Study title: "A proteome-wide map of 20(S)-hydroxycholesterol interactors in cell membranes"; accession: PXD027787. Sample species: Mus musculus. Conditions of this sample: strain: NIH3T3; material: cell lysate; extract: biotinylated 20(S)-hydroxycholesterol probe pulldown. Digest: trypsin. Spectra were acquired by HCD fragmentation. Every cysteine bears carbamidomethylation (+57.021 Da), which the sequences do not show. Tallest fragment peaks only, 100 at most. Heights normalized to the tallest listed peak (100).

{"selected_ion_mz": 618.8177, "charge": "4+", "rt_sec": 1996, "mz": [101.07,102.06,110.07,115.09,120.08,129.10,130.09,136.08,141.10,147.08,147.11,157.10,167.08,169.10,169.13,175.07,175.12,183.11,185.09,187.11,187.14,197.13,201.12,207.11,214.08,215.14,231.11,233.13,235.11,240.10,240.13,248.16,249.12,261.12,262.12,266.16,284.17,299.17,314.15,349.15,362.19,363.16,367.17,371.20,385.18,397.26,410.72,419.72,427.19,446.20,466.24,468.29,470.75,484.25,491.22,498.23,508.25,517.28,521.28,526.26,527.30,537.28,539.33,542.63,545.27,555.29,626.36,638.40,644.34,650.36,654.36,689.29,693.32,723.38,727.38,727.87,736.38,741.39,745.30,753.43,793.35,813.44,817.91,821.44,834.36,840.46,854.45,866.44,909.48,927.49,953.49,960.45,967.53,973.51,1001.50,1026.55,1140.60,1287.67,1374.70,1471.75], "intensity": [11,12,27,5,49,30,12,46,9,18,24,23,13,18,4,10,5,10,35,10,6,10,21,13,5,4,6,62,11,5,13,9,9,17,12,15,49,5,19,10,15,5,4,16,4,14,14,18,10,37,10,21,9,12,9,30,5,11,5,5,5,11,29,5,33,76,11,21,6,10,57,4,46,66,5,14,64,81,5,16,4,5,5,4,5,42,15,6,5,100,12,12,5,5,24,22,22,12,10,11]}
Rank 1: KGGPGSAVSPYPSFNVSSDVAALHK
Assignment confidence: confident
Modifications: none
Molecular formula: C110H170N30O35
Precursor error: -1.1 ppm
Backbone bonds with an ion: 19 of 24
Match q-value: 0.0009
Source protein: Annexin A1 (Anxa1, P10107)
Cleavage: one end was not made by the enzyme
Residues whose order the peaks leave open: K1-S6
Annotated peaks: H immonium 110.07 | F immonium 120.08 | y1-H2O 129.10 | y1-NH3 130.09 | Y immonium 136.08 | int. SS-CO 147.08 | y1 147.11 | int. SP-CO 157.10 | int. SP-H2O 167.08 | b2-NH3 169.10 | int. SS 175.07 | int. SP 185.09 | int. VS 187.11 | int. SF-CO 207.11 | int. PY-CO 233.13 | int. SF 235.11 | int. PY 261.12 | int. FN 262.12 | y2-H2O 266.16 | y2 284.17 | int. SFN 349.15 | b9-H2O^2 362.19 | b9^2 371.20 | y3 397.26 | b10-H2O^2 410.72 | b10^2 419.72 | int. PSFN 446.20 | b6-H2O 466.24 | y4 468.29 | b6 484.25 | a7 527.30 | b7-H2O 537.28 | y5 539.33 | int. PSFNV 545.27 | b7 555.29 | a8 626.36 | y6 638.40 | y12^2 644.34 | b8 654.36 | b9-H2O 723.38 | y14-H2O^2 727.38 | y14-NH3^2 727.87 | y14^2 736.38 | b9 741.39 | y7 753.43 | y15^2 817.91 | y8 840.46 | y16^2 866.44 | y9-H2O 909.48 | y9 927.49 | a11 973.51 | b11 1001.50 | y10 1026.55 | y11 1140.60 | y12 1287.67 | y13 1374.70 | y14 1471.75